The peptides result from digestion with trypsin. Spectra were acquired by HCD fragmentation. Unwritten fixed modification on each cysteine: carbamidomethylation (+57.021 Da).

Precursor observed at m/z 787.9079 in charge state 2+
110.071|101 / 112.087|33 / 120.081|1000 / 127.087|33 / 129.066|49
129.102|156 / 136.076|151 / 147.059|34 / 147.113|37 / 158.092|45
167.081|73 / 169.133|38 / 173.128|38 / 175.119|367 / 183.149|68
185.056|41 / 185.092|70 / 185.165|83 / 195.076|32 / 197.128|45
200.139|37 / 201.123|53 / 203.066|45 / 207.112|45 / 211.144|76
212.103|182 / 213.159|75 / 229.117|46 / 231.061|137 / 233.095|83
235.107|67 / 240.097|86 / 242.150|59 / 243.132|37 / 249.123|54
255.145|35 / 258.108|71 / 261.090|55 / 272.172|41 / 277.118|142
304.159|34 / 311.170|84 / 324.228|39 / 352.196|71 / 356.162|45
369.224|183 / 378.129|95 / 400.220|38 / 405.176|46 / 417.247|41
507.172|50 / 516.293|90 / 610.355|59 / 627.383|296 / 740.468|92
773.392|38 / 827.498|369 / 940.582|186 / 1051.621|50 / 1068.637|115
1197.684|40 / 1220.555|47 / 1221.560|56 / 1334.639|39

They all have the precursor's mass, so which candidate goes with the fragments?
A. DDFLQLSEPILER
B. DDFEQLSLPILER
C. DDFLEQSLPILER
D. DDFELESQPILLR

Answer: B (DDFEQLSLPILER). Compare the matched b and y ions: 7 for A, 12 for B, 9 for C and 6 for D.

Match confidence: very strong
Peak labels: 175.119 = y1 +R, 304.159 = y2 +E, 417.247 = y3 +L, 627.383 = y5 +PI, 740.468 = y6 +L, 827.498 = y7 +S, 940.582 = y8 +L, 1068.637 = y9 +Q, 1197.684 = y10 +E, 231.061 = b2 +DD, 378.129 = b3 +F, 507.172 = b4 +E, 158.092 = y1-NH3, 400.220 = y3-NH3, 610.355 = y5-NH3, 1051.621 = y9-NH3, 203.066 = a2, 173.128 = internal LS-CO, 183.149 = internal LP-CO, 201.123 = internal LS, 211.144 = internal LP, 240.097 = internal EQ-H2O, 242.150 = internal QL, 243.132 = internal LE, 249.123 = internal FE-CO, 258.108 = internal EQ, 277.118 = internal FE, 324.228 = internal LPI, 405.176 = internal FEQ, 112.087 = imm R-NH3, 120.081 = imm F